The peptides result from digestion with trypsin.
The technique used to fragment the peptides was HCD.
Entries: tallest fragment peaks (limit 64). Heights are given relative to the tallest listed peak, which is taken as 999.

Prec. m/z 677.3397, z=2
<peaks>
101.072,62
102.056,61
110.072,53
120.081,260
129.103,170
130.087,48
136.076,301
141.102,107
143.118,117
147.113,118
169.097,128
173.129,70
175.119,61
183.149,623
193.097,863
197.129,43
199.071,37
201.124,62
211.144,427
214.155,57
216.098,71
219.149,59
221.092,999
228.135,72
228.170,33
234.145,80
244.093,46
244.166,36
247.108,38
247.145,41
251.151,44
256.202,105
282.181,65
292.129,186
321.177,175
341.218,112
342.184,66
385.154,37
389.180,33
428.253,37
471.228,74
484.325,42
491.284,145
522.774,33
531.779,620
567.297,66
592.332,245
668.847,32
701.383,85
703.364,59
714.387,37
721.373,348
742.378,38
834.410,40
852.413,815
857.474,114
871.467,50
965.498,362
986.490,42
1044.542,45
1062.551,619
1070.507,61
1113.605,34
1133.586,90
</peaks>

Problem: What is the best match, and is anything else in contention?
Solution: GYAPLMETGLSSK, probability 99%

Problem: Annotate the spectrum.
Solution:
- y1, 147.113
- y2, 234.145
- y3, 321.177
- y5, 491.284
- y6, 592.332
- y7, 721.373
- y8, 852.413
- y9, 965.498
- y10, 1062.551
- y10^2, 531.779
- y11, 1133.586
- y11^2, 567.297
- b2, 221.092
- b3, 292.129
- b4, 389.180
- y1-H2O, 129.103
- y1-NH3, 130.087
- y7-H2O, 703.364
- y8-H2O, 834.410
- y10-H2O, 1044.542
- y10-H2O^2, 522.774
- a2, 193.097
- internal AP-CO, 141.102
- internal AP, 169.097
- internal LS-CO, 173.129
- internal PL-CO, 183.149
- internal LS, 201.124
- internal PL, 211.144
- internal APL, 282.181
- internal PLM, 342.184
- internal PLME, 471.228
- imm(E), 102.056
- imm(Y), 136.076

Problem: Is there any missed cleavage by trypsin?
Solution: None present.

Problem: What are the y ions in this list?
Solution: y1, y2, y3, y5, y6, y7, y8, y9, y10 and y11.